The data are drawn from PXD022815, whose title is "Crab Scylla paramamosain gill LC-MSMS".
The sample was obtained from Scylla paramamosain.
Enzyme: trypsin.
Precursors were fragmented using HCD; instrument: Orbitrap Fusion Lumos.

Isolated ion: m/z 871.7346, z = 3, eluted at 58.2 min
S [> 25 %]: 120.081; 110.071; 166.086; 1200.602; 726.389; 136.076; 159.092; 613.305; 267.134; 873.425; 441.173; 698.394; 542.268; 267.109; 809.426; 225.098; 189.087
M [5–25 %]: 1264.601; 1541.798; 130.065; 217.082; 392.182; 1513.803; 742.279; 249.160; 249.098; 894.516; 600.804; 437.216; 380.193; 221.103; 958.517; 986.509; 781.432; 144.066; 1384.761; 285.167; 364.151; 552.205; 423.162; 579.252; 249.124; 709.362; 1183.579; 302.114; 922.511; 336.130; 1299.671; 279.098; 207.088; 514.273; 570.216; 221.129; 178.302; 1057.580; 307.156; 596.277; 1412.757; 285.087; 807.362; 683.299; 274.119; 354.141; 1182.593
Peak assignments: 120.08 [Imm-F], 110.07 [Imm-H], 166.09 [y1], 1200.60 [b10-CH4SO], 726.39 [b6], 136.08 [Imm-Y], 159.09 [Imm-W], 613.31 [b5], 267.13 [y2], 873.43 [b7], 441.17 [int. HSTD], 698.39 [a6], 542.27 [b4], 267.11 [int. EH], 809.43 [b7-CH4SO], 225.10 [int. HS], 189.09 [int. ST], 1264.60 [b10], 1541.80 [b13-CH4SO], 217.08 [int. TD], 392.18 [int. LYD], 249.10 [int. EH-H2O], 437.22 [b7^2], 380.19 [int. LEH], 958.52 [a8], 986.51 [b8], 285.17 [b2], 364.15 [y3-H2O], 249.12 [y2-H2O], 709.36 [b6-NH3], 302.11 [int. DW], 922.51 [b8-CH4SO], 336.13 [int. EHS-H2O], 1299.67 [b11-CH4SO], 279.10 [int. YD], 207.09 [int. HS-H2O], 514.27 [a4], 307.16 [b5^2], 596.28 [b5-NH3], 1412.76 [b12-CH4SO], 274.12 [int. DW-CO], 354.14 [int. EHS]
Top candidate: QRQEALM[Oxidation]LYDVLEHSTDWDTF 0.90
Modifications: oxidation on M7
Molecular formula: C115H169N29O39S
Monoisotopic mass: 2612.1853 Da
Backbone bonds with an ion: 9 of 20
Residues whose order the peaks leave open: Q1-R2, Q3-E4, Y9-D10, V11-D19